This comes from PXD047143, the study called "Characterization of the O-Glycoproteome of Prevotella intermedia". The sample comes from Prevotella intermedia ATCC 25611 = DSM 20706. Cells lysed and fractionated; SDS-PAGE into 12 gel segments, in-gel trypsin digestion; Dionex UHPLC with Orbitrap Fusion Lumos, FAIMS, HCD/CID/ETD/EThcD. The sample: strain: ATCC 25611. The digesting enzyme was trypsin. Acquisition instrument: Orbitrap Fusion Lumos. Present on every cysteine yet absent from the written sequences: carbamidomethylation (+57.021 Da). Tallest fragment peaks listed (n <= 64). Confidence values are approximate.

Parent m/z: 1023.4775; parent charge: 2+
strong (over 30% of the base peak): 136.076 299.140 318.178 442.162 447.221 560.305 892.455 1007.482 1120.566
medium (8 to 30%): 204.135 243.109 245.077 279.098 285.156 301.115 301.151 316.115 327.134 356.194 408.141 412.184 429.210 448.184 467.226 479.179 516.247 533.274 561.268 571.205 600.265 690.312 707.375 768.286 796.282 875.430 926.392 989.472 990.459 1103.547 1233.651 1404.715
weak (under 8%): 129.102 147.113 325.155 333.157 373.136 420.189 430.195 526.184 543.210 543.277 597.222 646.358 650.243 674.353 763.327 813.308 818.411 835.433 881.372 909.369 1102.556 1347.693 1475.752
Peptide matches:
#1 YYDEAGNLIN[+0.9840]GQFIENGK	99%
PTMs: deamidation on N10
Calculated monoisotopic mass: 2044.9378 Da
Error: +1.3 ppm
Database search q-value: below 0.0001
Order taken from the database: none
Assigned peaks:
- y9, 1007.482
- Imm-Y, 136.076
- a2, 299.140
- y4, 447.221
- y8, 892.455
- y3, 318.178
- y10, 1120.566
- b3, 442.162
- y5, 560.305
- internal DEA, 316.115
- y4-H2O, 429.210
- y6, 707.375
- y9-NH3, 990.459
- internal N[+0.9840]GQF, 448.184
- internal DE, 245.077
- y2, 204.135
- b2, 327.134
- internal N[+0.9840]GQ, 301.115
- internal YD, 279.098
- internal YDE, 408.141
- y13, 1404.715
- b8, 926.392
- internal YDEA, 479.179
- b7-NH3, 796.282
- y11, 1233.651
- y3-NH3, 301.151
- internal GNL, 285.156
- b4, 571.205
- y9-H2O, 989.472
- y8-NH3, 875.430
- y10-NH3, 1103.547
- internal AGNL, 356.194
- internal AGN, 243.109
- b8-NH3, 909.369
- y12++, 674.353
- y7, 835.433
- b7, 813.308
- y14, 1475.752
- a4, 543.210
- y4-NH3, 430.195
- internal GQF, 333.157
- y1-H2O, 129.102
- y1, 147.113
- y7-NH3, 818.411
- y10-H2O, 1102.556
- y12, 1347.693
- y5-NH3, 543.277
- internal DEAG, 373.136